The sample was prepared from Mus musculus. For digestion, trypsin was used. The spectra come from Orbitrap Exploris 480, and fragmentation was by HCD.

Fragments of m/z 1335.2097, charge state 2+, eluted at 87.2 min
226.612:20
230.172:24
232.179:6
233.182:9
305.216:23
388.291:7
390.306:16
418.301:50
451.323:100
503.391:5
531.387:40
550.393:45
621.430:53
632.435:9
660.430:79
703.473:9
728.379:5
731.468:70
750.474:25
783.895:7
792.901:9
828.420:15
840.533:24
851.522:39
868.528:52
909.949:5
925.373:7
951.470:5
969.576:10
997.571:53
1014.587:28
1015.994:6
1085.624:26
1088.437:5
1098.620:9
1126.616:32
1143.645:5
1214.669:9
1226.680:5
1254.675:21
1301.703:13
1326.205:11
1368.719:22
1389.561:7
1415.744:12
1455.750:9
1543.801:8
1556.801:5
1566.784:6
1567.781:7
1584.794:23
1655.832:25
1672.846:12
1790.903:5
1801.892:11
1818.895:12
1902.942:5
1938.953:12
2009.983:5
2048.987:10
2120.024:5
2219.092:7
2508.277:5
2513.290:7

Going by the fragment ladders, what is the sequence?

For precursor m/z 1335.2097 and charge 2+: neutral mass 2668.405 Da.

Starting from water plus a proton (19.018), the y series reads from the C-terminus:
y1 451.323: +432.305 = K(+304.21)
y2 550.393: +99.070 = V
y3 621.430: +71.037 = A
y4 750.474: +129.044 = E
y5 851.522: +101.048 = T
y6 1014.587: +163.065 = Y
y7 1085.624: +71.037 = A
y8 1214.669: +129.045 = E
y9 1301.703: +87.034 = S
y10 1415.744: +114.041 = N
y11 1543.801: +128.057 = Q
y12 1672.846: +129.045 = E
y13 1801.892: +129.046 = E
y14 1938.953: +137.061 = H
y15 2009.983: +71.030 = A
Delta (MH+ - last y): 659.43 = a stretch of undetermined residues

b series, read from the N-terminus, starting from a proton (1.007):
b1 418.301: +417.294 = L/I with the terminal +304.21
b2 531.387: +113.086 = L/I
b3 660.430: +129.043 = E
b4 731.468: +71.038 = A
b5 868.528: +137.060 = H
b6 997.571: +129.043 = E
b7 1126.616: +129.045 = E
b8 1254.675: +128.059 = Q
b9 1368.719: +114.044 = N
b10 1455.750: +87.031 = S
b11 1584.794: +129.044 = E
b12 1655.832: +71.038 = A
b13 1818.895: +163.063 = Y
b15 2048.987: +230.092 = perhaps E + T, or M + V (order unknown)
b16 2120.024: +71.037 = A
b17 2219.092: +99.068 = V
MH+ minus water minus the last b ion: 432.31 = K(+304.21)

For the matched peptide, (+304.21)-LLEAHEEQNSEAYTEAVK(+304.21), the calculated mass is 2668.384 Da. Note that the steps do not separate L from I.

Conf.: near certain
Matched peaks: 451.323 [y1]; 550.393 [y2]; 621.430 [y3]; 750.474 [y4]; 851.522 [y5]; 1014.587 [y6]; 1085.624 [y7]; 1214.669 [y8]; 1301.703 [y9]; 1415.744 [y10]; 1543.801 [y11]; 1672.846 [y12]; 1801.892 [y13]; 1938.953 [y14]; 2009.983 [y15]; 418.301 [b1]; 531.387 [b2]; 660.430 [b3]; 731.468 [b4]; 868.528 [b5]; 997.571 [b6]; 1126.616 [b7]; 1254.675 [b8]; 1368.719 [b9]; 1455.750 [b10]; 728.379 [b10(2+)]; 1584.794 [b11]; 792.901 [b11(2+)]; 1655.832 [b12]; 828.420 [b12(2+)]; 1818.895 [b13]; 909.949 [b13(2+)]; 2048.987 [b15]; 2120.024 [b16]; 2219.092 [b17]; 1566.784 [b11-18]; 1567.781 [b11-17]; 783.895 [b11-18(2+)]; 951.470 [b14-18(2+)]; 1015.994 [b15-18(2+)]; 390.306 [a1]; 503.391 [a2]; 632.435 [a3]; 703.473 [a4]; 840.533 [a5]; 969.576 [a6]; 1098.620 [a7]; 1226.680 [a8]; 1556.801 [a11]; 1790.903 [a13]; 1326.205 [parent-18(2+)]; 305.216 [cleaved tag]